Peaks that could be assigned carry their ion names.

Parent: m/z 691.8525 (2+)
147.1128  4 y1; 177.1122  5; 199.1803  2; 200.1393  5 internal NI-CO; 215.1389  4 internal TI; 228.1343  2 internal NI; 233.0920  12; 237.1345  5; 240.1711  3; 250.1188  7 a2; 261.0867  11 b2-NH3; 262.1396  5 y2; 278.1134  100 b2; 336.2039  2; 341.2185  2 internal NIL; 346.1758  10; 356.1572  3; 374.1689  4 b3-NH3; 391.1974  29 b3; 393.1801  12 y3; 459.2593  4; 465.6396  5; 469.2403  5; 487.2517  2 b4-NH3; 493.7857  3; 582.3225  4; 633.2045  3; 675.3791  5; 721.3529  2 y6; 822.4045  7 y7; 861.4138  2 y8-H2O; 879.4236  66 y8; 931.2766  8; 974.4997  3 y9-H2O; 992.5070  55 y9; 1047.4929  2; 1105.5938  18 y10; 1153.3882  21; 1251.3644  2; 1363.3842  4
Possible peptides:
1) YNILGTNTIMDK 0.99
Mods: none
Formula: C60H99N15O20S
Error: -0.5 ppm
Matched intensity: 76%
From protein: Heterogeneous nuclear ribonucleoprotein U (Hnrnpu, Q8VEK3)
Species: Mus musculus
Observed mass: 1381.690 Da

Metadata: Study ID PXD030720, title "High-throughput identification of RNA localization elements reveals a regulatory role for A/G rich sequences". The sample material stems from Mus musculus. Proteolytic enzyme: trypsin. Run on Q Exactive HF. The software merged each recognised isotope cluster into one peak at charge 1.